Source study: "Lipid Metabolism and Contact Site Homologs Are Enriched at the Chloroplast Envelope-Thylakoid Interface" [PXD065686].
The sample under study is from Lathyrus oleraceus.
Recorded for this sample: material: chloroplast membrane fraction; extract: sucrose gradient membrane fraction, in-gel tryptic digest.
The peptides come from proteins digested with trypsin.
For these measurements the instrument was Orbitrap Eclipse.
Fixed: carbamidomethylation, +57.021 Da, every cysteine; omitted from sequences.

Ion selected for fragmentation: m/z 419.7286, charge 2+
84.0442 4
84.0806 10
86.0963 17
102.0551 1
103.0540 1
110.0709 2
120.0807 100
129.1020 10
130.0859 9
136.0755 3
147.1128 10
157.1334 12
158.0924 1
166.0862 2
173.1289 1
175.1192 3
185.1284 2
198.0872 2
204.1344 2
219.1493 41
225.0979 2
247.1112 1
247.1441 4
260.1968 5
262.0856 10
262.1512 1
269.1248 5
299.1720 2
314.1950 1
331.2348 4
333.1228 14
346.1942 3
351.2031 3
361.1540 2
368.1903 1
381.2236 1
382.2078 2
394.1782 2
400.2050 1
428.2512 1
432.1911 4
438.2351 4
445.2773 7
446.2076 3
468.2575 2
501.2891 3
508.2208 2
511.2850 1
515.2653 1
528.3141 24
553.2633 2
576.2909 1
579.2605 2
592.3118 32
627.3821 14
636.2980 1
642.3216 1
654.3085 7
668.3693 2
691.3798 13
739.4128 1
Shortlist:
1. FVM[Oxidation]NALK: firm
Calculated mass: 837.4419 Da | Precursor error: +0.9 ppm | Intensity explained: 85% | Backbone bonds with an ion: 6 of 6 | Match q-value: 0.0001 | From protein: Protein translocase subunit SecA (KIW84_052581, A0A9D5AFF7) | Observed mass: 837.443 Da | Residues whose order the peaks leave open: none
Interpreted peaks:
  84.0806 imm(K-17)
  86.0963 imm(L/I)
  120.0807 imm(F)
  129.1020 y1-18
  130.0859 y1-17
  147.1128 y1
  157.1334 internal-AL-28
  185.1284 internal-AL
  219.1493 a2
  247.1112 internal-VM[Oxidation]
  247.1441 b2
  260.1968 y2
  262.0856 internal-M[Oxidation]N
  299.1720 internal-NAL
  314.1950 y6-64^2+
  331.2348 y3
  333.1228 internal-M[Oxidation]NA
  346.1942 y6^2+
  361.1540 internal-VM[Oxidation]N
  394.1782 b3
  428.2512 y4-17
  432.1911 internal-VM[Oxidation]NA
  445.2773 y4
  446.2076 internal-M[Oxidation]NAL
  508.2208 b4
  528.3141 y5-64
  579.2605 b5
  592.3118 y5
  627.3821 y6-64
  691.3798 y6